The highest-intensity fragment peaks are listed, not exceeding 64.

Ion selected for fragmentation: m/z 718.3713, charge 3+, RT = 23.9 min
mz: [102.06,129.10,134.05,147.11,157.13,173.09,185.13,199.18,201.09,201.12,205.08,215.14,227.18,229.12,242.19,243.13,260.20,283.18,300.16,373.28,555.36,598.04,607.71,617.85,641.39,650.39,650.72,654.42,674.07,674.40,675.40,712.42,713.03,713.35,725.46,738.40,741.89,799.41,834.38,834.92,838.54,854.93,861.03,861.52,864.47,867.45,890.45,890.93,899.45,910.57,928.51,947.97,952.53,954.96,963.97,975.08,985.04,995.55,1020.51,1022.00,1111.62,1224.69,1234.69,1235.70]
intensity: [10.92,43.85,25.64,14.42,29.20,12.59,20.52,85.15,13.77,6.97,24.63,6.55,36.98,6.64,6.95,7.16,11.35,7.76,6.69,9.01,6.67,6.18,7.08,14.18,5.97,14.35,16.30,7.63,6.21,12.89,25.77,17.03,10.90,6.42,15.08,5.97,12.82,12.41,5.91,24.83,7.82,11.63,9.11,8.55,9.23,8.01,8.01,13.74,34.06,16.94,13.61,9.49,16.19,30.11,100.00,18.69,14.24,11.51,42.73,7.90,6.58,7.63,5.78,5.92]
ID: ILEEADEETKKEYSDILK, 0.99
Mods: none
Formula: C94H153N21O36
Calculated mass: 2152.0787 Da
Error: +6.2 ppm
Intensity explained: 55%
Bond coverage: 13 of 17
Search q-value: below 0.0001
Organism: Acididesulfobacillus acetoxydans
Order taken from the database: T9-K10, Y13-D15
Peak labels: {"102.06": "immonium E", "129.10": "y1-H2O", "147.11": "y1", "173.09": "int EA-CO", "199.18": "a2", "201.09": "int EA", "201.12": "int DI-CO", "215.14": "int LE-CO", "227.18": "b2", "229.12": "int DI", "242.19": "y2-H2O", "243.13": "int LE", "260.20": "y2", "373.28": "y3", "738.40": "y6", "741.89": "y12(2+)", "799.41": "y13(2+)", "834.92": "y14(2+)", "867.45": "y7", "890.45": "y15-H2O(2+)", "899.45": "y15(2+)", "954.96": "y16-H2O(2+)", "963.97": "y16(2+)", "995.55": "y8", "1020.51": "y17(2+)", "1224.69": "y10"}

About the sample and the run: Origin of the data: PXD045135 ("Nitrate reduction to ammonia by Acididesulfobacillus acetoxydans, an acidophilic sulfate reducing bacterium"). Material from Acididesulfobacillus acetoxydans was analysed. Protein cleavage by trypsin. MS instrument: Orbitrap Exploris 480 | fragmentation: HCD.